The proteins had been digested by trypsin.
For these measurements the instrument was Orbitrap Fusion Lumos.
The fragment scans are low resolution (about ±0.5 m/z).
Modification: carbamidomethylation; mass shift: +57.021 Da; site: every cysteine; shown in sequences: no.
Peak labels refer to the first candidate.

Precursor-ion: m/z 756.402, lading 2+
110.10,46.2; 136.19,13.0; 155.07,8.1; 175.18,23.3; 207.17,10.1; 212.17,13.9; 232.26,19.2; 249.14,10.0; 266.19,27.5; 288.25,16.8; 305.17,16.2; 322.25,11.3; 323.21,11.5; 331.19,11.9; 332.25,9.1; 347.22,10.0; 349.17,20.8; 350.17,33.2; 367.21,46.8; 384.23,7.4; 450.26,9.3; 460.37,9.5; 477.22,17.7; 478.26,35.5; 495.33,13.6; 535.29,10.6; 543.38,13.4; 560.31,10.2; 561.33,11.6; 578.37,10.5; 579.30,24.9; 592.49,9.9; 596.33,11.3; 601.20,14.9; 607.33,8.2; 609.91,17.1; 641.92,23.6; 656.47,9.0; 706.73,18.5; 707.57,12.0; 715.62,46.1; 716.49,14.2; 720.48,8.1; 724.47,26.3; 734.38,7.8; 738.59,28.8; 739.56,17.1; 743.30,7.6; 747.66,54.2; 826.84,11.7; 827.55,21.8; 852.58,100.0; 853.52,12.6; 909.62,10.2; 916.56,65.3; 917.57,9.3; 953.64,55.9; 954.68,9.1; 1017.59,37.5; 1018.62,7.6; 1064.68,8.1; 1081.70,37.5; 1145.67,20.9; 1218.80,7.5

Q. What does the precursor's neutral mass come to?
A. (m/z − 1.00728) × 2 = 1510.789 Da.

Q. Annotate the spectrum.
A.
y1 +R 175.18
y3 +TA 347.22
y4 +L 460.37
y5 +M(+15.99) 607.33
y6 +I 720.48
y8 +PV 916.56
y9 +T 1017.59
y10 +Q 1145.67
y11++ +H 641.92
b3 +QTH 367.21
b4 +Q 495.33
b5 +T 596.33
b2-H2O 212.17
b3-H2O 349.17
b3-NH3 350.17
b4-H2O 477.22
b4-NH3 478.26
b5-H2O 578.37
b5-NH3 579.30
parent-H2O++ 747.66
imm. H 110.10
y8 13C 917.57
y9 13C 1018.62

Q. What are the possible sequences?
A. QTHQTPVIM(+15.99)LTAR (confidence 99%)